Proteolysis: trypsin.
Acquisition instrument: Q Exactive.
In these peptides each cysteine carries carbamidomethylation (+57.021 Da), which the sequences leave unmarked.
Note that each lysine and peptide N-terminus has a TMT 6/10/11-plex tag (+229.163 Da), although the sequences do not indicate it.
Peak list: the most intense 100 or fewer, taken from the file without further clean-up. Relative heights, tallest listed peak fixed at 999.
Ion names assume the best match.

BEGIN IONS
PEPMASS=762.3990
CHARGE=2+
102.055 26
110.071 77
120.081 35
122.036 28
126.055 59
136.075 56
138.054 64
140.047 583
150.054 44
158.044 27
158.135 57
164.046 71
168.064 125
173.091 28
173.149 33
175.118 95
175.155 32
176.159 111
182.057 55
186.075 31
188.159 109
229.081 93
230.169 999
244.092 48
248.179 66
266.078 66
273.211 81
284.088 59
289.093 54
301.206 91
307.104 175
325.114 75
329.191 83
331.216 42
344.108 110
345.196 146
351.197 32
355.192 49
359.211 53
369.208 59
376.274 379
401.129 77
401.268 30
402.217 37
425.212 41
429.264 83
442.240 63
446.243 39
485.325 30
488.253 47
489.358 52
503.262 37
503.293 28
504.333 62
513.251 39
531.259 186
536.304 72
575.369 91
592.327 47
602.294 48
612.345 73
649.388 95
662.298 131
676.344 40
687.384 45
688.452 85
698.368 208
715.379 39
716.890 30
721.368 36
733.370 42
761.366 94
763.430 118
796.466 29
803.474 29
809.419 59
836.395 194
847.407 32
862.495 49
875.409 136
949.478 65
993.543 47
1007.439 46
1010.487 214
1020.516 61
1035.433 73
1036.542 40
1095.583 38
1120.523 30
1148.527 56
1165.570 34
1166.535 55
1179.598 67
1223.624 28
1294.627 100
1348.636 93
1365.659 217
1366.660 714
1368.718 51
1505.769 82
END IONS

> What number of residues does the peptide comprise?
Its length is 9 residues.

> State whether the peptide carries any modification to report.
No reportable modification.

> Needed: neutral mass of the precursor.
Neutral mass = 2 × (m/z − 1.00728) = 1522.783 Da.

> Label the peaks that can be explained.
y1+ 376.274, y2+ 489.358, y3+ 649.388, y5+ 862.495, y6+ 993.543, y8+ 1179.598, b1+ 345.196, b2+ 402.217, b3+ 531.259, b4+ 662.298, b6+ 875.409, b7+ 1035.433, b8+ 1148.527, b3-H2O+ 513.251, a3+ 503.262, a7+ 1007.439, a8+ 1120.523, immonium E 102.055, intact tag 230.169

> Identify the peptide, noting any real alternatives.
- DGEMVNCLK | 99%

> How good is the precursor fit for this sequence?
Compared with the calculated m/z (762.4017), the error amounts to -3.6 ppm.

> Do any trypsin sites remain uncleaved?
No.